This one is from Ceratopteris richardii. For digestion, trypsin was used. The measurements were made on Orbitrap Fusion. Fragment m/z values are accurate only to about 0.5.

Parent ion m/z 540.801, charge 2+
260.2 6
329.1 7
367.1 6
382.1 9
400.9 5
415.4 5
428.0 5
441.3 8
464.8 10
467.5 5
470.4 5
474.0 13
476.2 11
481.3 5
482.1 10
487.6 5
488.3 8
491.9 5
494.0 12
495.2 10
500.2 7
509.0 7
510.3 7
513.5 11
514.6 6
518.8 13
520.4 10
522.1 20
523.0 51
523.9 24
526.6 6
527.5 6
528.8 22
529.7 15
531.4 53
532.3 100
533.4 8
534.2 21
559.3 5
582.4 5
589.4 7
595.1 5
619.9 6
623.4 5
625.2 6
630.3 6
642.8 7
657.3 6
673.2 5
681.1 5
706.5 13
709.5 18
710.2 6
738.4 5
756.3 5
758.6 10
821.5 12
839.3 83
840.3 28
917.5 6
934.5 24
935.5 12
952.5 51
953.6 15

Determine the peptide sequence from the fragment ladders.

Neutral precursor mass: 1079.587 Da, from m/z 540.801 at charge 2+.

y ions, from the C-terminus, starting at water plus a proton (19.018):
y2 260.2: +241.2 = perhaps K/Q + L/I (order unknown)
y(n) 623.4: +363.2 = a gap, left open
y(n) 839.3: +215.9 = perhaps D + T, or E + S (order unknown)
y(n) 952.5: +113.2 = L/I
Gap from the last y ion to MH+: 128.1 = K/Q

b fragments, read from the N-terminus, starting with one proton (1.007):
b(n) 329.1: +328.1 = a gap, left open
b(n) 821.5: +492.4 = a gap, left open
b(n) 934.5: +113.0 = L/I
The whole peptide (MH+ - H2O) lies 128.1 above the last b ion, matching K/Q

Across the two ladders, b 329.1 to the complement of y 839.3: 86.8 = S
Across the two ladders, b 329.1 to the complement of y 623.4: 129.1 = E

Putting the steps together: (K/Q)LSE[363.2]L(K/Q). This is not a full sequence. Read L as L or I.

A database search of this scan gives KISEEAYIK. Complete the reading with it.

363.2: EAY, 363.143 by calculation
Calculated mass 1079.586 Da; observed 1079.587 Da.

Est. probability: 0.99
Matched peaks:
y2: 260.2
y5: 623.4
y7: 839.3
y8: 952.5
b3: 329.1
b7: 821.5
b8: 934.5
b4-NH3: 441.3
b8-NH3: 917.5
a6: 630.3
prec-H2O²⁺: 531.4
y7 13C: 840.3
b8 13C: 935.5
y8 13C: 953.6